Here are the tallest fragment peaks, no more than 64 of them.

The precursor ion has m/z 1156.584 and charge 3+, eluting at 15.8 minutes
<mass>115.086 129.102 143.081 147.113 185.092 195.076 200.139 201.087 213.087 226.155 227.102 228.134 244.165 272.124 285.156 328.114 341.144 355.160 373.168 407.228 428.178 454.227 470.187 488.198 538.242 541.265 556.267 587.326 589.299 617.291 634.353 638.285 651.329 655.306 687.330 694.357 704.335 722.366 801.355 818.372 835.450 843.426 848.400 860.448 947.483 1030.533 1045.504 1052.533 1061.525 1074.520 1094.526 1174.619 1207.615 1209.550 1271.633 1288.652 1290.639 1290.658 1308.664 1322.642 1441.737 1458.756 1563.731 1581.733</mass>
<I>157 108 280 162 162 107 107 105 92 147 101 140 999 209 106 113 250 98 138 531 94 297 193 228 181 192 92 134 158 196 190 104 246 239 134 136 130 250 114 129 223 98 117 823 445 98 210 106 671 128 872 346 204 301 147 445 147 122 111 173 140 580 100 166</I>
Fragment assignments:
- a2, 115.086
- y1-18, 129.102
- b2, 143.081
- y1, 147.113
- int(SP), 185.092
- int(LN-28), 200.139
- int(AE), 201.087
- int(DP), 213.087
- y2-18, 226.155
- int(PE), 227.102
- int(LN), 228.134
- y2, 244.165
- b3, 272.124
- int(GLN), 285.156
- int(PEN), 341.144
- b4-18, 355.160
- b4, 373.168
- y3, 407.228
- int(NSPE), 428.178
- int(PENL), 454.227
- b5-18, 470.187
- b5, 488.198
- int(PGM[+15.9949]VH), 538.242
- int(PENLY), 617.291
- y5, 634.353
- int(PGM[+15.9949]VHL), 651.329
- y7-17, 843.426
- y7, 860.448
- y8, 947.483
- y9, 1061.525
- b11-64, 1074.520
- y10, 1174.619
- b12, 1209.550
- y11-17, 1271.633
- y11, 1288.652
- b13, 1322.642
- y13-17, 1441.737
- y13, 1458.756
Peptide: AAETDPGM[+15.9949]VHLALGSDLTTLGLNLNSPENLYPK
Conf.: 0.98
Modified residues: oxidation on M8 | Elemental formula: C151H243N39O52S | Calculated mass: 3466.7290 Da | Explained intensity: 69% | Bonds covered: 16 of 32 | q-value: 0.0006 | Precursor neutral mass: 3466.730 Da | Stretches of unproven order: P6-A12, G14-L20, G21-L22, P27-E28, N29-L30

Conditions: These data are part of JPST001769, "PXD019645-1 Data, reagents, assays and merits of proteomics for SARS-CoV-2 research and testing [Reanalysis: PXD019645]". The proteins underwent trypsin digestion. Measured on Orbitrap Fusion Lumos.